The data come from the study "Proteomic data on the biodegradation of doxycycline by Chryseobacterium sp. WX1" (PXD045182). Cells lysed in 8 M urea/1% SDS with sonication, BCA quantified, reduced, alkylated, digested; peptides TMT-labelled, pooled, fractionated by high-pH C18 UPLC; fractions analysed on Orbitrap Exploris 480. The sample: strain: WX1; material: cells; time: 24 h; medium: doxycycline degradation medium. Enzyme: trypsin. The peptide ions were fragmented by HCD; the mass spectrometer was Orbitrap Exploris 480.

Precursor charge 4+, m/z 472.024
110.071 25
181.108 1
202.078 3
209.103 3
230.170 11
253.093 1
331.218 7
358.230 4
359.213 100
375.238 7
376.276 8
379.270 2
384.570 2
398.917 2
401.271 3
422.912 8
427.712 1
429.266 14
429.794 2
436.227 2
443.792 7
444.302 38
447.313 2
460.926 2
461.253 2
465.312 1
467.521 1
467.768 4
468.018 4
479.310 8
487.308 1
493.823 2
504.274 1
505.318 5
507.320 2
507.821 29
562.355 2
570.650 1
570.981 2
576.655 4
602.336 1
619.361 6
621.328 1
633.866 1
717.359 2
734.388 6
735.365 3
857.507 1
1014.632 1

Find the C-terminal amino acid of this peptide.
The residue is lysine (K).

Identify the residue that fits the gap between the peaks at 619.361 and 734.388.
The gap is 115.027, which matches aspartate (D), residue mass 115.027.

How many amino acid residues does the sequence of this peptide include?
11 residues in total.

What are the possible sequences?
[TMT6plex]-K[TMT6plex]VAEAGHDNEK[TMT6plex] - 0.99

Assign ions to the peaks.
376.28 y1 | 505.32 y2 | 619.36 y3 | 734.39 y4 | 436.23 y5^2 | 379.27 b3^2 | 443.79 b4^2 | 479.31 b5^2 | 1014.63 b6 | 507.82 b6^2 | 384.57 b7^3 | 633.87 b8^2 | 422.91 b8^3 | 460.93 b9^3 | 487.31 y2-18 | 602.34 y3-17 | 717.36 y4-17 | 427.71 y5-17^2 | 467.52 prec-18^4 | 467.77 prec-17^4 | 110.07 H immonium | 230.17 whole tag | 468.02 prec-17^4 isotope

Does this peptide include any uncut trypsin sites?
Uncut after K1; total 1.

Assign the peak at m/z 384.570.
m/z: 384.570 | Ion: b7^3 | Description: the first 7 residues (KVAEAGH), charge 3+

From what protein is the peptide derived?
TonB-dependent receptor (EU348_17790, A0A411DRF8, Chryseobacterium indologenes), residues 79 to 89 (shared; other genes: 1).

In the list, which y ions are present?
y1, y2, y3, y4 and y5.